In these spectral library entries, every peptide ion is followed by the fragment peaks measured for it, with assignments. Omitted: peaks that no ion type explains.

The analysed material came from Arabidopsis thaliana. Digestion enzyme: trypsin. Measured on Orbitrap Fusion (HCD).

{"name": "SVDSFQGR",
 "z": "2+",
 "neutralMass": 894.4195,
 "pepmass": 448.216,
 "ms2": [[159.113, 1.000, "a2"], [709.327, 0.598, "y6"], [594.301, 0.298, "y5"], [187.108, 0.162, "b2"], [175.119, 0.156, "y1"], [507.271, 0.101, "y4"], [120.081, 0.090, "immonium F"], [360.198, 0.087, "y3"], [84.044, 0.067, "immonium Q-NH3"]]}
P(correct): 0.99

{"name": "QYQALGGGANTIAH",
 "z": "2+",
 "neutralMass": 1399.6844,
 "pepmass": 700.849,
 "ms2": [[403.160, 1.000, "b3-NH3"], [797.388, 0.850, "y9"], [156.076, 0.392, "y1"], [264.134, 0.388, "a2"], [474.197, 0.387, "b4-NH3"], [227.113, 0.366, "y2"], [910.471, 0.340, "y10"], [981.506, 0.317, "y11"], [292.128, 0.292, "b2"], [420.187, 0.255, "b3"], [691.842, 0.222, "parent-H2O²⁺"], [740.365, 0.192, "y8"], [473.213, 0.188, "b4-H2O"], [402.177, 0.181, "b3-H2O"], [275.102, 0.178, "b2-NH3"], [101.070, 0.172, "a1"], [1092.538, 0.162, "y12-NH3"], [274.118, 0.152, "b2-H2O"], [340.197, 0.114, "y3"], [136.075, 0.111, "immonium Y"], [683.338, 0.105, "y7"], [110.070, 0.101, "immonium H"], [491.225, 0.098, "b4"], [1109.562, 0.094, "y12"], [363.164, 0.082, "int. YQA"], [1227.609, 0.072, "b13-H2O"], [441.241, 0.071, "y4"], [1043.488, 0.070, "b11-H2O"], [313.187, 0.068, "int. QAL"], [779.379, 0.068, "y9-H2O"], [1156.564, 0.061, "b12-H2O"], [555.287, 0.060, "y5"], [586.298, 0.059, "b5-H2O"], [209.103, 0.056, "y2-H2O"], [626.326, 0.051, "y6"], [200.102, 0.050, "int. QA"], [1091.553, 0.044, "y12-H2O"], [129.065, 0.041, "int. GA"], [216.097, 0.040, "int. NT"], [587.280, 0.038, "b5-NH3"]]}
P(correct): 0.99

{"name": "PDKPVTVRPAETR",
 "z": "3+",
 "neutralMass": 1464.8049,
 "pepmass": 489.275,
 "ms2": [[563.321, 1.000, "y10²⁺"], [684.882, 0.339, "y12²⁺"], [627.369, 0.301, "y11²⁺"], [276.166, 0.253, "y2"], [213.086, 0.086, "b2"], [175.118, 0.068, "y1"], [244.128, 0.068, "int. DK"], [514.796, 0.066, "y9²⁺"], [573.300, 0.058, "y5"], [185.091, 0.053, "a2"], [912.485, 0.052, "y8-NH3"], [169.133, 0.038, "int. PV-CO"], [554.807, 0.037, "y10-NH3²⁺"], [341.181, 0.032, "b3"], [483.268, 0.032, "parent-H2O³⁺"], [465.261, 0.030, "y8²⁺"], [618.857, 0.029, "y11-NH3²⁺"], [418.583, 0.026, "y11³⁺"], [676.370, 0.025, "y12-NH3²⁺"], [201.122, 0.023, "int. VT"], [375.884, 0.020, "y10³⁺"], [618.365, 0.019, "y11-H2O²⁺"], [323.170, 0.019, "b3-H2O"], [197.128, 0.017, "int. PV"], [554.314, 0.016, "y10-H2O²⁺"], [553.343, 0.014, "int. PVTVR"]]}
P(correct): 0.99